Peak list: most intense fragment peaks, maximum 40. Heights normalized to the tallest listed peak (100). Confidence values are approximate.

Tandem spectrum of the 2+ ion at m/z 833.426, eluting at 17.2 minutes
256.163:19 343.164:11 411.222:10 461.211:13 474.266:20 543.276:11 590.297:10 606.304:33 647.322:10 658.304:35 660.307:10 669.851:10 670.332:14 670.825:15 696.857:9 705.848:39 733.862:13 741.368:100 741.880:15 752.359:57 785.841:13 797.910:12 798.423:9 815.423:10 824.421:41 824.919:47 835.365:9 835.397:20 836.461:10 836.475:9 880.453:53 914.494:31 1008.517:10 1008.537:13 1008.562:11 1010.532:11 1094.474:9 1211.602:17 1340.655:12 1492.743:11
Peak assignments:
256.163	b3
474.266	y4
543.276	b6
658.304	b7
670.332	y11^2+
705.848	y12^2+
741.368	y13^2+
752.359	y6
797.910	y14^2+
824.421	prec-H2O^2+
824.919	prec-NH3^2+
880.453	y7
914.494	b9
1008.537	y8
Interpretation: ALAAESDKKYDEVAR 0.99
PTMs: none
Share of listed intensity explained: 61%
Bonds covered: 9 of 14
Neutral mass: 1664.837 Da
Order not fixed by the main ion series: E5-S6, Y10-D11, E12-R15

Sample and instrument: Species: Adineta vaga. The sample: material: whole animal soluble protein extract. The peptides come from proteins digested with trypsin. These spectra were measured on timsTOF Pro.